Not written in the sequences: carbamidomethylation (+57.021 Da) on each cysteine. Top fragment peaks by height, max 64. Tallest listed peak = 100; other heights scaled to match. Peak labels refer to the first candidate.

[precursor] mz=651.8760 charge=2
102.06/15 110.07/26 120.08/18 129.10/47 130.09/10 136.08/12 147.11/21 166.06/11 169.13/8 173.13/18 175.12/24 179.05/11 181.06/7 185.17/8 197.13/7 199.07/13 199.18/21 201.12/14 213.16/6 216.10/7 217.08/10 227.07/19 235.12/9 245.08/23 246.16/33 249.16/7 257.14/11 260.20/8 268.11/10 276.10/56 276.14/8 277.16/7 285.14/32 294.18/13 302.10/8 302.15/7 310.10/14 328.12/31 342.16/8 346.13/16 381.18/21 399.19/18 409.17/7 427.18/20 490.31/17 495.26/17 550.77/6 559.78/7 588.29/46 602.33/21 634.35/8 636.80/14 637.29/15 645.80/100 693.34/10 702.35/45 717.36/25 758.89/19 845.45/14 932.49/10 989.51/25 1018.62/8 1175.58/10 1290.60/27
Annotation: 110.07 immonium H, 120.08 immonium F, 129.10 y1-H2O, 130.09 y1-NH3, 147.11 y1, 257.14 a2, 277.16 y2-NH3, 285.14 b2, 294.18 y2, 342.16 b3, 490.31 y4, 1018.62 y9
Leading candidate: FHGMLVKPVFK
Match confidence: 90%
Explained intensity: 19%
Cleavages seen: 5 of 10
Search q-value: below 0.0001
From protein: Het1p (HET1, A0A1D8PPA5)
Location: 133-143
Residues the ladder does not order: F1-H2, M4-K7, P8-V9

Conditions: The sample derives from Candida albicans. Sample conditions: material: isolated mitochondria; extract: FASP trypsin digest. Protein digestion was performed with trypsin. The spectra come from LTQ Orbitrap Elite, and fragmentation was by HCD.